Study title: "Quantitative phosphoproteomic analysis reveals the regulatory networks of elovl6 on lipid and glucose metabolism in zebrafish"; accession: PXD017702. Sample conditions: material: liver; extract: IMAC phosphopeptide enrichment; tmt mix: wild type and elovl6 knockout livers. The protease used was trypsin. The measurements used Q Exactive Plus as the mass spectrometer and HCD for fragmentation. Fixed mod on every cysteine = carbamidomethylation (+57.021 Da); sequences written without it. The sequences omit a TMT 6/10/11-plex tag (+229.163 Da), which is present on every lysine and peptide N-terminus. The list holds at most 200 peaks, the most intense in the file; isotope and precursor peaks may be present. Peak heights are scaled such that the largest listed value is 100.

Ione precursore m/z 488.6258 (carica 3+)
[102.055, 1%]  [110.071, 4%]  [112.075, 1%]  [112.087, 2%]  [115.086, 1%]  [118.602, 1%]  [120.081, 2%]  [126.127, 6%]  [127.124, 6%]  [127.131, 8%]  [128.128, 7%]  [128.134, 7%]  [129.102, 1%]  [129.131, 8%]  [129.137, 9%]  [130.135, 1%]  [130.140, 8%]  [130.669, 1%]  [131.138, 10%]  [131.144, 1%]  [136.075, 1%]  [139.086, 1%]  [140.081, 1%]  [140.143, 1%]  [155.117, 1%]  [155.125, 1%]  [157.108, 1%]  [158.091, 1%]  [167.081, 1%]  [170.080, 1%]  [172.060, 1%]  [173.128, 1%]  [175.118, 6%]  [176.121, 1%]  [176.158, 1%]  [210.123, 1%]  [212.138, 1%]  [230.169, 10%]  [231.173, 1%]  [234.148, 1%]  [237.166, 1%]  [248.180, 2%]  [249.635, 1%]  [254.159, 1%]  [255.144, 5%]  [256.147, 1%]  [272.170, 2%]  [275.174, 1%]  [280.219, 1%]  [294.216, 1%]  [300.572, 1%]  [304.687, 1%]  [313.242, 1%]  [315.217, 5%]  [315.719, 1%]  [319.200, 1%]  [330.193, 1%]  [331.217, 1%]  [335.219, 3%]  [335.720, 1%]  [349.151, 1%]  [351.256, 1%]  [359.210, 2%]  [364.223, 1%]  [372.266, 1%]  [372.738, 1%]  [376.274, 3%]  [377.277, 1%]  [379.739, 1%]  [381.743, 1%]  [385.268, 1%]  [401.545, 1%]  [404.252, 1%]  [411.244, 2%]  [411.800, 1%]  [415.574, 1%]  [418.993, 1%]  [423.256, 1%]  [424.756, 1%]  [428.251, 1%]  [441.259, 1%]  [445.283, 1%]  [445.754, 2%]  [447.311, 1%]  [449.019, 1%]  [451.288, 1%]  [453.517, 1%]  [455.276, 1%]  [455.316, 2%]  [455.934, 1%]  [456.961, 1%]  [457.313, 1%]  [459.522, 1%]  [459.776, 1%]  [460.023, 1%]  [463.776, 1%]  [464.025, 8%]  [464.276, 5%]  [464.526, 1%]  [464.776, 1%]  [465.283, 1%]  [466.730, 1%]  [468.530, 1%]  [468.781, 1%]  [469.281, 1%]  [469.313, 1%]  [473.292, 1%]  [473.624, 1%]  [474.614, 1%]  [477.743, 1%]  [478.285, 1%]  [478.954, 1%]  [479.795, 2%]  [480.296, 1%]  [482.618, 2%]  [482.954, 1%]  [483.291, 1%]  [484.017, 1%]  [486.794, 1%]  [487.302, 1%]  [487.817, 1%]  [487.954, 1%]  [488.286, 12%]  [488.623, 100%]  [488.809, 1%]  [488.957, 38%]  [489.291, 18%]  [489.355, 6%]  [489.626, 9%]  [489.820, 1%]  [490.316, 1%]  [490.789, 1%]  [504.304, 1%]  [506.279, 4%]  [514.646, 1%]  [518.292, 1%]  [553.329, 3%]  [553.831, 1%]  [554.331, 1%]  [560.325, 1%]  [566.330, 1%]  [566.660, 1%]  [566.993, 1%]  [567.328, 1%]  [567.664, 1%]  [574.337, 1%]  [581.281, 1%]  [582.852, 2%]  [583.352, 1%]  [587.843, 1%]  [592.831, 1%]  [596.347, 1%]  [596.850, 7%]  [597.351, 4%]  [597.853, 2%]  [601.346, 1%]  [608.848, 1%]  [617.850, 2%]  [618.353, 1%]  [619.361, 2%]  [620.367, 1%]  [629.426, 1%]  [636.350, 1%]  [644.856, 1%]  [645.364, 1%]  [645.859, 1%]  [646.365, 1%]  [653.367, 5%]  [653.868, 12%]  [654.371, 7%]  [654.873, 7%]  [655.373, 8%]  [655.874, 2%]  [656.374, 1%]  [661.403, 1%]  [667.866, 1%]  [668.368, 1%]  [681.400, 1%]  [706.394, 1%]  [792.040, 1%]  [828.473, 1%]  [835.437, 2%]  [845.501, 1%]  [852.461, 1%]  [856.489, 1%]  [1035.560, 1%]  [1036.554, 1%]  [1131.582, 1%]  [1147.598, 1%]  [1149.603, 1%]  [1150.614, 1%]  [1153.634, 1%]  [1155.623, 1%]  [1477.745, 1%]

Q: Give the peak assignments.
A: 175.12 y1 +R | 272.17 y2 +P | 629.43 y3 +K | 315.22 y3++ | 379.74 y4++ +E | 845.50 y5 +S | 423.26 y5++ | 479.80 y6++ +L | 553.33 y7++ +F | 359.21 b1 +E | 506.28 b2 +F | 619.36 b3 +L | 706.39 b4 +S | 835.44 b5 +E | 596.85 b6++ +K | 157.11 y1-H2O | 158.09 y1-NH3 | 254.16 y2-H2O | 255.14 y2-NH3 | 828.47 y5-NH3 | 601.35 b3-H2O | 587.84 b6-H2O++ | 331.22 a1 | 478.29 a2 | 482.62 p-H2O+++ | 488.62 p+++ | 574.34 internal SEK | 102.06 imm(E) | 112.09 imm(R-NH3) | 120.08 imm(F) | 230.17 cleaved tag | 126.13 reporter ion | 127.12 reporter ion | 127.13 reporter ion | 128.13 reporter ion | 128.13 reporter ion | 129.13 reporter ion | 129.14 reporter ion | 130.14 reporter ion | 130.14 reporter ion | 131.14 reporter ion | 131.14 reporter ion | 176.12 y1 13C | 231.17 cleaved tag 13C | 256.15 y2-NH3 13C | 315.72 y3++ 13C | 480.30 y6++ 13C | 482.95 p-H2O+++ 13C | 483.29 p-H2O+++ 13C2 | 488.96 p+++ 13C | 489.29 p+++ 13C2 | 489.63 p+++ 13C3 | 553.83 y7++ 13C | 554.33 y7++ 13C2 | 597.35 b6++ 13C | 597.85 b6++ 13C2 | 620.37 b3 13C

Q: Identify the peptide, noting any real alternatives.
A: EFLSEKPR
Estimated confidence: very high

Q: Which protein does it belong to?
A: Protein kinase C delta type (prkcdb, A0A8M9QDJ7), residues 645 to 652 (not unique: other genes encoding it, 1).

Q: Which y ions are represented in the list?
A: y1, y2, y3, y4, y5, y6 and y7.